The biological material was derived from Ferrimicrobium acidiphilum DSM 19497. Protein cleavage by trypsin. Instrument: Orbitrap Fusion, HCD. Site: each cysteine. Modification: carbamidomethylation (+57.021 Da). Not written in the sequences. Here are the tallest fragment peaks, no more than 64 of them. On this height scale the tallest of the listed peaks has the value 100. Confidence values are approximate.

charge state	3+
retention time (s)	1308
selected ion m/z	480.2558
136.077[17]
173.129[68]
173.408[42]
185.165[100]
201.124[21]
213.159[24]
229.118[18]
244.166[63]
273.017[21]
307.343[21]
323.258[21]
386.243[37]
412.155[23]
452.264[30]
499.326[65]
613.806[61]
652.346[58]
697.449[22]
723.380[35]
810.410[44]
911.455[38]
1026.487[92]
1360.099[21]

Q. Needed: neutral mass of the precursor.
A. M = (m/z − 1.00728) × 3 = 1437.746 Da.

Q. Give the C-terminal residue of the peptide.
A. K (lysine).

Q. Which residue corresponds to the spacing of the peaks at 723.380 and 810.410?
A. The gap equals 87.030 and corresponds to serine (S), which has a residue mass of 87.032.

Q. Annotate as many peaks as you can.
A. 244.17 is y2 +PK; 452.26 is y4 +AH; 652.35 is y6 +AE; 723.38 is y7 +A; 810.41 is y8 +S; 911.46 is y9 +T; 1026.49 is y10 +D; 613.81 is y12 2+ +SI; 213.16 is b2 +IV; 185.17 is a2; 173.13 is internal-SI-CO; 201.12 is internal-SI; 229.12 is internal-ID

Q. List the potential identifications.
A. {"IVSIDTSAAEAHPK": "firm, 99%"}

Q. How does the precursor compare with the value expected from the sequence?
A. Theoretical m/z 480.2561; mass error -0.5 ppm.